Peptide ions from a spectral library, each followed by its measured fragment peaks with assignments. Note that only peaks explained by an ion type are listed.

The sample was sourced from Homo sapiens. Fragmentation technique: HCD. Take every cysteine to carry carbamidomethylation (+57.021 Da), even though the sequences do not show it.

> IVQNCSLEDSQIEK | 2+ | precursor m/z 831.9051
BEGIN PEAKS
- (101.0715 | 0.69) [Q immonium]
- (102.0553 | 0.11) [E immonium]
- (129.1026 | 0.97) [y1-H2O+]
- (130.0865 | 0.26) [y1-NH3+]
- (133.0430 | 0.15) [C(cam) immonium]
- (147.1131 | 0.43) [y1+]
- (173.1287 | 0.12) [int SL-CO]
- (185.1650 | 1.00) [a2+]
- (198.0876 | 0.12) [int SQ-H2O]
- (200.1394 | 0.05) [int VQ-CO]
- (201.1237 | 0.18) [int SL]
- (213.1602 | 0.41) [b2+]
- (214.1562 | 0.09) [int QI-CO]
- (215.1385 | 0.11) [int LE-CO]
- (216.0973 | 0.09) [int SQ]
- (228.1346 | 0.29) [int VQ]
- (242.1502 | 0.09) [int QI]
- (243.1082 | 0.30) [int QN]
- (243.1348 | 0.12) [int LE]
- (258.1452 | 0.31) [y2-H2O+]
- (275.0804 | 0.09) [int NC]
- (276.1564 | 0.34) [y2+]
- (331.1251 | 0.08) [int DSQ]
- (341.2197 | 0.26) [b3+]
- (389.2403 | 0.20) [y3+]
- (444.2100 | 0.05) [int DSQI]
- (455.2594 | 0.12) [b4+]
- (460.1694 | 0.09) [int EDSQ]
- (500.2697 | 0.05) [y4-NH3+]
- (517.3001 | 0.09) [y4+]
- (604.3318 | 0.51) [y5+]
- (716.8240 | 0.35) [y12-H2O++]
- (719.3605 | 0.40) [y6+]
- (848.4002 | 0.57) [y7+]
- (961.4846 | 0.41) [y8+]
- (1048.5155 | 0.62) [y9+]
- (1059.4811 | 0.13) [b9+]
- (1208.5432 | 0.38) [y10+]
- (1305.5554 | 0.11) [y11-NH3+]
- (1322.5917 | 0.61) [y11+]
- (1433.6252 | 0.25) [y12-NH3+]
- (1450.6415 | 0.12) [y12+]
END PEAKS
Conf.: 99%